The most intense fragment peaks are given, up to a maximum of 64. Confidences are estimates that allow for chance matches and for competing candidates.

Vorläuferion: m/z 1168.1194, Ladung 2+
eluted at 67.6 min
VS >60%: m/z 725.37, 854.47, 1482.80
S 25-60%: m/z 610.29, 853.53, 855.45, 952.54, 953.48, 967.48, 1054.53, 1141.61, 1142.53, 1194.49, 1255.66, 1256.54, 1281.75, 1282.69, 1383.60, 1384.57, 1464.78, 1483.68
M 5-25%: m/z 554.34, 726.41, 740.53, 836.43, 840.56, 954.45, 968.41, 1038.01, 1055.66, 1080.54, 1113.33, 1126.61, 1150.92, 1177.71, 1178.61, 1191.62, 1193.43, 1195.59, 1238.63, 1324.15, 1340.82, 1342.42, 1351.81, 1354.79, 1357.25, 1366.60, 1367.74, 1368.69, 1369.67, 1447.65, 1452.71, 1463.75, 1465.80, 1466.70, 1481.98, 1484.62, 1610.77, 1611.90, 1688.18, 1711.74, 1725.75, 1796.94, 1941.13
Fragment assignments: 610.29 = y5; 725.37 = y6; 854.47 = y7; 967.48 = y8; 1054.53 = y9; 1141.61 = y10; 1255.66 = y11; 1383.60 = y12; 1482.80 = y13; 554.34 = b5; 740.53 = b7; 853.53 = b8; 952.54 = b9; 1080.54 = b10; 1281.75 = b12; 1368.69 = b13; 1610.77 = b15; 1725.75 = b16; 1238.63 = y11-NH3; 1366.60 = y12-NH3; 1177.71 = b11-NH3; 1463.75 = b14-H2O; 1464.78 = b14-NH3; 836.43 = y7-H2O or b8-NH3; 726.41 = y6 isotope; 855.45 = y7 isotope; 968.41 = y8 isotope; 1055.66 = y9 isotope; 1142.53 = y10 isotope; 1256.54 = y11 isotope; 1282.69 = b12 isotope; 1369.67 = b13 isotope; 1465.80 = b14-NH3 isotope; 1483.68 = y13 isotope; 1611.90 = b15 isotope
Match: VVELLADIVQNSSLEDSQIEK[Label:13C(6)] 99%
Formula: C94[13C]6H169N25O38 | Error: -0.8 ppm | Bond coverage: 11 of 20 | Protein's organism: Mus musculus | Neutral mass: 2334.224 Da | Order not shown by the fragments: V1-L5, A6-D7, S17-K21

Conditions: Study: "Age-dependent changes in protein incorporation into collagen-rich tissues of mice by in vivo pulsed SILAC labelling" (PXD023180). Organism of origin: Mus musculus. Sample details: treatment: pulsed SILAC heavy lysine diet. Proteins were proteolysed with trypsin. The data were collected using CID fragmentation. MS2 resolution: low (0.5 m/z tolerance).